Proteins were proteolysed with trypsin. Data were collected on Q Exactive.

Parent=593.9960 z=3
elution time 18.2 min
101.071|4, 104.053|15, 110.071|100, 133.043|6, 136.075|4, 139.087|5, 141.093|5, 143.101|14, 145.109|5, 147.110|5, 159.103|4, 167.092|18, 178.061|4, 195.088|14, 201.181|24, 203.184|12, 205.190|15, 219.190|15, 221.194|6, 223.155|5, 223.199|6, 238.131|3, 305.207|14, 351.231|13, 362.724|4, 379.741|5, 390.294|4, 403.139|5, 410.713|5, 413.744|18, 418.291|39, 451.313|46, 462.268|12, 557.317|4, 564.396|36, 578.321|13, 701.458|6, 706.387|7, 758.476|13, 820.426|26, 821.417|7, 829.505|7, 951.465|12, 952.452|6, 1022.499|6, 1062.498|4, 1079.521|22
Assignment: [iTRAQ8plex]-LC[Carbamidomethyl]QNMAGHLK[iTRAQ8plex]
Match probability: 99%
Mods: an iTRAQ 8-plex tag on the N-terminus, carbamidomethylation on C2 and an iTRAQ 8-plex tag on K10
Formula: C62[13C]14H130N22[15N]2O20S2
Monoisotopic mass: 1778.9745 Da
Mass error: -4.7 ppm
Taxon: Ctenopharyngodon idella
Precursor neutral mass: 1778.966 Da
Residues whose order the peaks leave open: none
Peak labels: 101.071 [imm Q], 104.053 [imm M], 110.071 [imm H], 133.043 [imm C(cam)], 167.092 [internal GH-CO], 195.088 [internal GH], 305.207 [cleaved tag], 351.231 [y3++], 379.741 [y4++], 390.294 [a1], 403.139 [internal C[Carbamidomethyl]QN], 418.291 [b1], 451.313 [y1], 564.396 [y2], 578.321 [b2], 701.458 [y3], 706.387 [b3], 758.476 [y4], 820.426 [b4], 829.505 [y5], 951.465 [b5], 1022.499 [b6], 1062.498 [b7-NH3], 1079.521 [b7]